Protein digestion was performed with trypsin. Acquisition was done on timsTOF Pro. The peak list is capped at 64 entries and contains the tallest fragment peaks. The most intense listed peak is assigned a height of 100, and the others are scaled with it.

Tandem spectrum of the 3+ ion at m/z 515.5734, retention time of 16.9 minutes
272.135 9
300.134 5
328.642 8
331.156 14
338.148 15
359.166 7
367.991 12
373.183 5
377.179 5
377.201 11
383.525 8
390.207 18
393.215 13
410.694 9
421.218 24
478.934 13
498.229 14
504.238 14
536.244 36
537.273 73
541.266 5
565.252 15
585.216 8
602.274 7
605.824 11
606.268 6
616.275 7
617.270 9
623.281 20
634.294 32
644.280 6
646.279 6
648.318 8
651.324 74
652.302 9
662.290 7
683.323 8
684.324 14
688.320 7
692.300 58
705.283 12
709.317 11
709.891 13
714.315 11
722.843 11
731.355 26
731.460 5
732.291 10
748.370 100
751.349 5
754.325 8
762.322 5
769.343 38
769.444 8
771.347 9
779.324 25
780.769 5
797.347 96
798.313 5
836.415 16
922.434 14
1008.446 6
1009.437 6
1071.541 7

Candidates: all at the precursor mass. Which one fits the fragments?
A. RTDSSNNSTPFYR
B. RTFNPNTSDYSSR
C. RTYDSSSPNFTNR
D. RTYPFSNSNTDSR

C.

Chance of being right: 99%
Fragment assignments: 272.135 [y2-NH3], 373.183 [y3-NH3], 390.207 [y3], 421.218 [b3], 536.244 [b4], 537.273 [y4], 623.281 [b5], 634.294 [y5-NH3], 644.280 [y11 2+], 651.324 [y5], 692.300 [b6-H2O], 731.355 [y6-NH3], 748.370 [y6], 769.343 [a7], 779.324 [b7-H2O], 797.347 [b7], 922.434 [y8], 1008.446 [b9]